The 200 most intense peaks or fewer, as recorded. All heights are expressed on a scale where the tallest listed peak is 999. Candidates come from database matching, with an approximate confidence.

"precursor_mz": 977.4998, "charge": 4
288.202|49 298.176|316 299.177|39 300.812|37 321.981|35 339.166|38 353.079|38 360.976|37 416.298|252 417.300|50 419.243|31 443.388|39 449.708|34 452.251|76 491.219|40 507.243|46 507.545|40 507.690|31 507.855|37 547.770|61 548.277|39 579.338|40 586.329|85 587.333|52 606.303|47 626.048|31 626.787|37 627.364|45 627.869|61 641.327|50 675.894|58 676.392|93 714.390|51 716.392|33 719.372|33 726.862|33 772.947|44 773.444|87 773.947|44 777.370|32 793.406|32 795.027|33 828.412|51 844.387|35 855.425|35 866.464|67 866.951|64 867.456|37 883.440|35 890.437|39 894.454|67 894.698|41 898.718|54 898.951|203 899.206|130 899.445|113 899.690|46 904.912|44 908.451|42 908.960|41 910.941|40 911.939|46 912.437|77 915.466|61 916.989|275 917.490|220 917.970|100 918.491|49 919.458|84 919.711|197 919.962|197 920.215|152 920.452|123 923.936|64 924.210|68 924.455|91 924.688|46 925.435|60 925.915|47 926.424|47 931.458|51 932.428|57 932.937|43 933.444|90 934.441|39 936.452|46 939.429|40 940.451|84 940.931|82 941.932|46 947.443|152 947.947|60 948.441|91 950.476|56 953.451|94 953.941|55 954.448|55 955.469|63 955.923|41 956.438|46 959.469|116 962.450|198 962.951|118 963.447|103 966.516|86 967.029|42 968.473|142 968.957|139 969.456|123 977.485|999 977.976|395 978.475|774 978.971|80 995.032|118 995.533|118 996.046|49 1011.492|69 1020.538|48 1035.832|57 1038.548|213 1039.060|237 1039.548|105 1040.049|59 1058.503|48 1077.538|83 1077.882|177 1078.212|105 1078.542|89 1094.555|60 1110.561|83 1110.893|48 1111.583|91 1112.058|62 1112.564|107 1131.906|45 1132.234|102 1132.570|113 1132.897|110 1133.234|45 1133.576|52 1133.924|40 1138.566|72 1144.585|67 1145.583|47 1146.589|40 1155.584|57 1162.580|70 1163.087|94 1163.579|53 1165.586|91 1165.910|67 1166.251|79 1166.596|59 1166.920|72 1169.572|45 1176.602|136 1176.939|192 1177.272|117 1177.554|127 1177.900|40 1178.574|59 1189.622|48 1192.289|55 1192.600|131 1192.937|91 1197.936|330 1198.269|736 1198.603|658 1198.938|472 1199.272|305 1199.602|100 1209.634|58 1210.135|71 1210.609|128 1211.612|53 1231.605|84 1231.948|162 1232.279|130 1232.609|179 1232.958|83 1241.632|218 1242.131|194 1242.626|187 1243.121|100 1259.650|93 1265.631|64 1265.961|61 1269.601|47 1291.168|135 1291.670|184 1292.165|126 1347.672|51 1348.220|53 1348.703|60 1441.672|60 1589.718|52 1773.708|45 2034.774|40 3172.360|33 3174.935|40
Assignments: 416.298 = y_3 +LRK; 716.392 = y_6 +NAD; 866.464 = y_15++; 916.989 = y_16++ +T; 966.516 = y_17++ +V; 995.032 = y_18++ +G; 1038.548 = y_19++ +S; 1112.058 = y_20++ +M[Oxidation]; 1162.580 = y_21++ +T; 1241.632 = y_23++ +SA; 1291.168 = y_24++ +V; 1347.672 = y_25++ +L; 1077.538 = y_30+++; 1131.906 = y_31+++ +Y; 1165.586 = y_32+++ +T; 1197.936 = y_33+++ +P; 1231.605 = y_34+++ +T; 1189.622 = y_22-NH3++; 298.176 = b_3-H2O; 1058.503 = b_10-H2O; 299.177 = b_3-H2O 13C; 417.300 = y_3 13C; 917.490 = y_16++ 13C; 995.533 = y_18++ 13C; 1077.882 = y_30+++ 13C; 1078.212 = y_30+++ 13C2; 1078.542 = y_30+++ 13C3; 1112.564 = y_20++ 13C; 1132.234 = y_31+++ 13C; 1132.570 = y_31+++ 13C2; 1132.897 = y_31+++ 13C3; 1163.087 = y_21++ 13C; 1163.579 = y_21++ 13C2; 1198.269 = y_33+++ 13C; 1198.603 = y_33+++ 13C2; 1198.938 = y_33+++ 13C3; 1231.948 = y_34+++ 13C; 1232.279 = y_34+++ 13C2; 1232.609 = y_34+++ 13C3; 1242.131 = y_23++ 13C; 1242.626 = y_23++ 13C2; 1243.121 = y_23++ 13C3; 1291.670 = y_24++ 13C; 1292.165 = y_24++ 13C2
Peptide: LTTPTYGDLNHLVSATM[Oxidation]SGVTTCLRFPGQLNADLRK
How sure: high
Modified residues: oxidation on M17 | Chemical formula: C169H276N48O54S2 | Calculated mass: 3905.9768 Da | Intensity explained: 36% | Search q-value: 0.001

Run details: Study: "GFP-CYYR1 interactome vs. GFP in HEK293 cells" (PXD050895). Species: Homo sapiens. Protease used: trypsin. Acquired on Q Exactive HF-X with HCD.